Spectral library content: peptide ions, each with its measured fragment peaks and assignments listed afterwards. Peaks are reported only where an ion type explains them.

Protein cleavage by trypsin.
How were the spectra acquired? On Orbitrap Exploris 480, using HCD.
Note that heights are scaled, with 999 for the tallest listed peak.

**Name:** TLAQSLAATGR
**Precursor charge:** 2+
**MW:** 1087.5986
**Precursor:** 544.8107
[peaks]
101.071, 111 "immonium Q"; 175.120, 54 "y1"; 187.145, 999 "a2"; 200.104, 138 "internal AQ"; 215.140, 477 "b2"; 232.143, 41 "y2"
268.170, 29 "b3-H2O"; 286.178, 105 "b3"; 333.191, 59 "y3"; 393.220, 71 "y8-H2O++"; 404.227, 154 "y4"; 475.265, 353 "y5"
588.351, 246 "y6"; 675.382, 751 "y7"; 785.438, 39 "y8-H2O"; 786.415, 97 "y8-NH3"; 803.443, 444 "y8"; 857.457, 69 "y9-NH3"
874.479, 905 "y9"
Estimated probability: 0.99